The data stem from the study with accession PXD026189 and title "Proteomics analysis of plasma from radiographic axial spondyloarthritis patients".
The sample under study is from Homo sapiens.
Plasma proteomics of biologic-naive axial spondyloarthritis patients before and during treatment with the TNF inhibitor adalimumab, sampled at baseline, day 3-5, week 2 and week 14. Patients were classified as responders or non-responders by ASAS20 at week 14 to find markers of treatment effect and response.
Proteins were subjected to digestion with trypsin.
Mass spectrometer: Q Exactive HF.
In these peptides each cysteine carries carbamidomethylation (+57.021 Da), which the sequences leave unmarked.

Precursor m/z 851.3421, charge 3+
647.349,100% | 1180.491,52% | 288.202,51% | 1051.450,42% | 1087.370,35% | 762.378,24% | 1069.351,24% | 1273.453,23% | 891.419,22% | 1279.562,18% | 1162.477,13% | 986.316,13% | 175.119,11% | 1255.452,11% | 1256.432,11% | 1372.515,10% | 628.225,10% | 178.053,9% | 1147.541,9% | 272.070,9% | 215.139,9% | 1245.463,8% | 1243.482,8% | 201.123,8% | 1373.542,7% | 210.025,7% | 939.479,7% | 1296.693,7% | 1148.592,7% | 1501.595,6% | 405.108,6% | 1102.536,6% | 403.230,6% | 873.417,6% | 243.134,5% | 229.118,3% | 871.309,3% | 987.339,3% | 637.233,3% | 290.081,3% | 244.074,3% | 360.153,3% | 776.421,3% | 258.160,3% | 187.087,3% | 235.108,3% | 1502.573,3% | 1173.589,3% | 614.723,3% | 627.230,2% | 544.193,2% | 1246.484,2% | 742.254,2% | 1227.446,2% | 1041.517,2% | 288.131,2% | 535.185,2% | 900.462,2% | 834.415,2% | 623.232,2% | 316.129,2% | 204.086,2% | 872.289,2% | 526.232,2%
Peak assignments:
647.349: y5
1180.491: y9
288.202: y2
1051.450: y8
1087.370: b9
762.378: y6
1069.351: b9-H2O
1273.453: b10
891.419: y7
1279.562: y10
1162.477: y9-H2O
986.316: b8
175.119: y1
1255.452: b10-H2O
1256.432: b10-NH3
1372.515: b11
628.225: b10-H2O++
272.070: int(EC-H2O)
1245.463: a10
201.123: int(VE-CO)
405.108: int(CED)
403.230: y3
873.417: y7-H2O
229.118: int(VE)
871.309: b7
637.233: b10++
290.081: int(EC)
360.153: int(DPF)
627.230: b5
544.193: b9++
742.254: b6
535.185: b9-H2O++
526.232: y8++
ID: NTCNHDEDTWVECEDPFDLR
Match probability: 99%
PTMs: only the fixed ones; Elemental formula: C105H150N30O41S2; Source protein: CD5 antigen-like (CD5L, O43866); Organism: Homo sapiens; Measured neutral mass: 2551.004 Da; Order not fixed by the main ion series: N1-H5, P16-F17